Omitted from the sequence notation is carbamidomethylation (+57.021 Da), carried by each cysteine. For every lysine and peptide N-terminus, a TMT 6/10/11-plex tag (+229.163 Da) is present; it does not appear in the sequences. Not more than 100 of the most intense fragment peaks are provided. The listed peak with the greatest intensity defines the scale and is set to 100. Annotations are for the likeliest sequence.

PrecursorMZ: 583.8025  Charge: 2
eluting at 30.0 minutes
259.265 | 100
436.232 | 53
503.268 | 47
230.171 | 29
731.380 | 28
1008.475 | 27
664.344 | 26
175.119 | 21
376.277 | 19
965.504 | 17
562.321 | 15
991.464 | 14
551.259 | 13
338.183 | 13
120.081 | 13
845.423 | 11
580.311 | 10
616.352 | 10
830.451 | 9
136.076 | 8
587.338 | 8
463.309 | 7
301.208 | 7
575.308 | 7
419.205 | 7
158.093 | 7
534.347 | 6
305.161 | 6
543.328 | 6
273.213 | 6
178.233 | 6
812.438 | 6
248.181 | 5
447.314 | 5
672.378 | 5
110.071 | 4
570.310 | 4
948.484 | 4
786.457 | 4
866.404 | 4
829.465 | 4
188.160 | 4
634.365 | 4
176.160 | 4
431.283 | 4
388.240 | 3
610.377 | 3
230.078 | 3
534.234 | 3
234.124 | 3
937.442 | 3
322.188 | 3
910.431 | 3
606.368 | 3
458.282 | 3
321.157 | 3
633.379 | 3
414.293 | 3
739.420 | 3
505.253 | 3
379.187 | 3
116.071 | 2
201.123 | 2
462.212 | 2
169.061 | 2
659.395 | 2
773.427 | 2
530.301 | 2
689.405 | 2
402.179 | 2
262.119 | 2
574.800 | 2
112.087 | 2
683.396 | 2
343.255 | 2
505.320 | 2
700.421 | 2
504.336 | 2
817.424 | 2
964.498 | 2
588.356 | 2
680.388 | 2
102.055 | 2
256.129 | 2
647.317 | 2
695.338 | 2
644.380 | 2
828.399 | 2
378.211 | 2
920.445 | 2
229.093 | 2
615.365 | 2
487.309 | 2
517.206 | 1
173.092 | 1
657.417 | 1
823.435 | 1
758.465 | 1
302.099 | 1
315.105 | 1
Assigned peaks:
175.119,y1+ +R
322.188,y2+ +F
436.232,y3+ +N
551.259,y4+ +N(deam)
664.344,y5+ +I
866.404,y7+ +SD
301.208,b1+ +A
388.240,b2+ +S
503.268,b3+ +D
616.352,b4+ +I
731.380,b5+ +N(deam)
845.423,b6+ +N
158.093,y1-NH3+
305.161,y2-NH3+
419.205,y3-NH3+
534.234,y4-NH3+
647.317,y5-NH3+
828.399,b6-NH3+
273.213,a1+
588.356,a4+
817.424,a6+
574.800,prec-H2O++
112.087,immonium R-NH3
120.081,immonium F
230.171,whole tag
First choice: ASDIN(deam)NFR (prob. 0.99)
Mods: deamidation on N5
Monoisotopic mass: 1165.5930 Da
Backbone bonds with an ion: 7 of 7
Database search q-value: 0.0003
Stretches of unproven order: none

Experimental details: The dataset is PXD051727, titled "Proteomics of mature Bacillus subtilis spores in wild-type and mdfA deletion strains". The analysed material came from Bacillus subtilis PY79. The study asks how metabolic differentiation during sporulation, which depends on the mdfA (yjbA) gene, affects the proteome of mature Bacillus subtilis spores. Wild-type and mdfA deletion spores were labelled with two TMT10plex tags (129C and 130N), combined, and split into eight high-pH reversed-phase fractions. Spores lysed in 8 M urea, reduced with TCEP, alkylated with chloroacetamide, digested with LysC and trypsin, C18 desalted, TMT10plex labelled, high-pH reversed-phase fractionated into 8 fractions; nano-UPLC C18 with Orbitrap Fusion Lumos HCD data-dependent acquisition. The protease here was trypsin.